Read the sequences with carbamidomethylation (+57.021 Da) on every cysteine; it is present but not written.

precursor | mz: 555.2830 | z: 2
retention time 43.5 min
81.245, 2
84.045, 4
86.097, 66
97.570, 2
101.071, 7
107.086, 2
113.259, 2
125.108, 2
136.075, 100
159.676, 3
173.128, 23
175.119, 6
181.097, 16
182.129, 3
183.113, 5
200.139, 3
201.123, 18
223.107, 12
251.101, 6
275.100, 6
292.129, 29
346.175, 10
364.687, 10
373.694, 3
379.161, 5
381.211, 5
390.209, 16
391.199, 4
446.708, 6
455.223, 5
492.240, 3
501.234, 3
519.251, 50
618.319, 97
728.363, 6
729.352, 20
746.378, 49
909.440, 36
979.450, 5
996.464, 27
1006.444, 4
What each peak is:
175.119: y1
390.209: y3
519.251: y4
618.319: y5
746.378: y6
373.694: y6^2
909.440: y7
455.223: y7^2
996.464: y8
201.123: b2
492.240: b4
728.363: y6-H2O
729.352: y6-NH3
364.687: y6-H2O^2
446.708: y7-NH3^2
979.450: y8-NH3
183.113: b2-H2O
346.175: b3-H2O
173.128: a2
223.107: internal-SY-CO
251.101: internal-SY
292.129: internal-YQ
379.161: internal-SYQ
391.199: internal-YQV
84.045: immonium E-H2O
86.097: immonium L/I
101.071: immonium Q
136.075: immonium Y
Proposed peptide: LSYQVENTR
Est. probability: 0.99
Modified residues: none; Molecular formula: C47H76N14O17; Protein match: DNA-directed RNA polymerase subunit alpha (rpoA, A0ABM5M3N7); Location: 176-184; Species: Bacillus atrophaeus; Precursor neutral mass: 1108.551 Da; Order not shown by the fragments: N7-T8

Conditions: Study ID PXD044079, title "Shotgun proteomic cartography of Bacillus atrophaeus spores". The sample was taken from Bacillus atrophaeus ATCC 9372. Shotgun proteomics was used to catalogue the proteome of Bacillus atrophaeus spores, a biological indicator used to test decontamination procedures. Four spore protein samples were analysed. Protein cleavage by trypsin. Source instrument: Q Exactive HF.